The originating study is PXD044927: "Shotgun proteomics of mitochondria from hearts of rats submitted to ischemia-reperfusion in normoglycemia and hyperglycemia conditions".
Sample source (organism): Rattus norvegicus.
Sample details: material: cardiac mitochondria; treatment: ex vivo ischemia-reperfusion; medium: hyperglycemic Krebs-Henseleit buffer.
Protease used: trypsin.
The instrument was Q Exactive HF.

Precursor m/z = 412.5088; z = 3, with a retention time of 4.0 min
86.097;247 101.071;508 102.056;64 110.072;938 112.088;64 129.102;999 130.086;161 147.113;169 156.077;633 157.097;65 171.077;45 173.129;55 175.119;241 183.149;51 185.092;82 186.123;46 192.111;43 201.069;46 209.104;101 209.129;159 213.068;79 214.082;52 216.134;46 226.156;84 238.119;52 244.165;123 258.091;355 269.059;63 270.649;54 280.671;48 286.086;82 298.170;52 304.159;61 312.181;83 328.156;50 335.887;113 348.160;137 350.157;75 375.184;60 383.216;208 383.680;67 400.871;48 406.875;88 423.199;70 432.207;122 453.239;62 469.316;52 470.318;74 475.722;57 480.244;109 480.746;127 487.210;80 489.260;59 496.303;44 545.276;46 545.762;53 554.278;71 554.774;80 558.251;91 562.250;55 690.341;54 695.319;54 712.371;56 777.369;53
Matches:
1) GC[+125.0477]SPAHAHGHH (confident, 99%)
PTMs: N-ethylmaleimide on C2
Mass error: -0.4 ppm
Intensity explained: 33%
Bond coverage: 8 of 10
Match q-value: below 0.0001
Identified fragments:
86.097;247(none) 101.071;508(none) 102.056;64(none) 110.072;938(H immonium) 112.088;64(none) 129.102;999(none) 130.086;161(none) 147.113;169(none) 156.077;633(y1) 157.097;65(none) 171.077;45(none) 173.129;55(none) 175.119;241(none) 183.149;51(none) 185.092;82(none) 186.123;46(none) 192.111;43(none) 201.069;46(none) 209.104;101(none) 209.129;159(none) 213.068;79(none) 214.082;52(none) 216.134;46(none) 226.156;84(none) 238.119;52(none) 244.165;123(none) 258.091;355(a2) 269.059;63(none) 270.649;54(none) 280.671;48(none) 286.086;82(b2) 298.170;52(none) 304.159;61(none) 312.181;83(none) 328.156;50(none) 335.887;113(none) 348.160;137(y6^2) 350.157;75(y3) 375.184;60(none) 383.216;208(none) 383.680;67(y7^2) 400.871;48(none) 406.875;88(none) 423.199;70(none) 432.207;122(y8^2) 453.239;62(none) 469.316;52(none) 470.318;74(none) 475.722;57(y9^2) 480.244;109(none) 480.746;127(none) 487.210;80(y4) 489.260;59(none) 496.303;44(none) 545.276;46(none) 545.762;53(none) 554.278;71(none) 554.774;80(none) 558.251;91(y5) 562.250;55(none) 690.341;54(none) 695.319;54(y6) 712.371;56(none) 777.369;53(none)